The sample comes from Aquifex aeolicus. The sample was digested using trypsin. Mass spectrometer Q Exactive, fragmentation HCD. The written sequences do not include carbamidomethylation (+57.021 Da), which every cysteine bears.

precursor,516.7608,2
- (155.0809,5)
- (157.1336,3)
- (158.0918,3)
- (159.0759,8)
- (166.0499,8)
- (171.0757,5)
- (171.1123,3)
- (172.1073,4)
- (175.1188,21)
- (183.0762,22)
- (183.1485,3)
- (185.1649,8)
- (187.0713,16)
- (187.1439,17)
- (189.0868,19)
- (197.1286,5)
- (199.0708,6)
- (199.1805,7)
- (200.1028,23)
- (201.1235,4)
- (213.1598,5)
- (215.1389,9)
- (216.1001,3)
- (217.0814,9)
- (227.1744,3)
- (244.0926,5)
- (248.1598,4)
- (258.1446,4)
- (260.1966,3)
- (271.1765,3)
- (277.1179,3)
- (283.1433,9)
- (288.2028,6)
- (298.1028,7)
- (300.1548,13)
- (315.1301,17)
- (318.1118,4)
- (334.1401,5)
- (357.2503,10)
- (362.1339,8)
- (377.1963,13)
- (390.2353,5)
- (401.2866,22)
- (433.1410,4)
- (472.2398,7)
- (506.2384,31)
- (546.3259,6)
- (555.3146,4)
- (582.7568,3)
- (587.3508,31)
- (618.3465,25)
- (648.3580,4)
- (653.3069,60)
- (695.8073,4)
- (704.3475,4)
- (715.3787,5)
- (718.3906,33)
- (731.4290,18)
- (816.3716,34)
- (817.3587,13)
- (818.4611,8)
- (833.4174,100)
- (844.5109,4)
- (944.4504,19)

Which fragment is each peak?
833.4174 [y7] | 718.3906 [y6] | 587.3508 [y5] | 200.1028 [b2] | 183.0762 [b2-NH3] | 401.2866 [y3] | 175.1188 [y1] | 944.4504 [y8-NH3] | 315.1301 [b3] | 187.0713 [int AD] | 300.1548 [int ADI] | 159.0759 [int AD-CO] | 472.2398 [y8-H2O^2] | 199.1805 [int IL-CO] | 298.1028 [b3-NH3] | 288.2028 [y2] | 244.0926 [int QD] | 318.1118 [int DMA] | 172.1073 [a2] | 433.1410 [int DMAD] | 227.1744 [int IL] | 271.1765 [y2-NH3] | 158.0918 [y1-NH3]

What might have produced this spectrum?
{"AQDMADILR": "secure"}